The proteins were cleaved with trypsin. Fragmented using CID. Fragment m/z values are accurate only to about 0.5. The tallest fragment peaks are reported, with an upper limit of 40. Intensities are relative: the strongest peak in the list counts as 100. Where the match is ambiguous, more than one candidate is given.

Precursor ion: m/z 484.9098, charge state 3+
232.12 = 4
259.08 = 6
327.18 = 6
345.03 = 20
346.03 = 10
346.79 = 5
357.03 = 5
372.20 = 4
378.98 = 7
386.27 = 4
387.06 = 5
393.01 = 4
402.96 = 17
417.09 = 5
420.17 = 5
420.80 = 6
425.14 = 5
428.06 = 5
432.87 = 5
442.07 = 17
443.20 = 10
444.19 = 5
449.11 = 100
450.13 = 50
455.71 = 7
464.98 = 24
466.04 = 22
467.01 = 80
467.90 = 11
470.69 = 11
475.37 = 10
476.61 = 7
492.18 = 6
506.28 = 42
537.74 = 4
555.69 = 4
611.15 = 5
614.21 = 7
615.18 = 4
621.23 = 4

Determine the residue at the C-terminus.
The residue is arginine (R).

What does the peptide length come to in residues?
The peptide is 14 residues long.

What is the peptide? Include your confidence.
GGDLVTAFAELM[+15.9949]GR, 99%

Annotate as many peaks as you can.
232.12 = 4 [y2]
259.08 = 6 [unknown]
327.18 = 6 [unknown]
345.03 = 20 [unknown]
346.03 = 10 [unknown]
346.79 = 5 [unknown]
357.03 = 5 [unknown]
372.20 = 4 [unknown]
378.98 = 7 [y3]
386.27 = 4 [unknown]
387.06 = 5 [unknown]
393.01 = 4 [unknown]
402.96 = 17 [unknown]
417.09 = 5 [unknown]
420.17 = 5 [y7++]
420.80 = 6 [unknown]
425.14 = 5 [unknown]
428.06 = 5 [unknown]
432.87 = 5 [unknown]
442.07 = 17 [b5]
443.20 = 10 [unknown]
444.19 = 5 [unknown]
449.11 = 100 [unknown]
450.13 = 50 [unknown]
455.71 = 7 [y8++]
464.98 = 24 [unknown]
466.04 = 22 [unknown]
467.01 = 80 [unknown]
467.90 = 11 [unknown]
470.69 = 11 [unknown]
475.37 = 10 [unknown]
476.61 = 7 [unknown]
492.18 = 6 [y4]
506.28 = 42 [y9++]
537.74 = 4 [unknown]
555.69 = 4 [y10++]
611.15 = 5 [unknown]
614.21 = 7 [b7]
615.18 = 4 [unknown]
621.23 = 4 [y5]

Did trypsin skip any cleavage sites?
Count: 0.

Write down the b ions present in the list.
b5 and b7.

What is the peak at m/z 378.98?
The m/z 378.98 peak is y3, meaning the last 3 residues (MGR), charge 1+.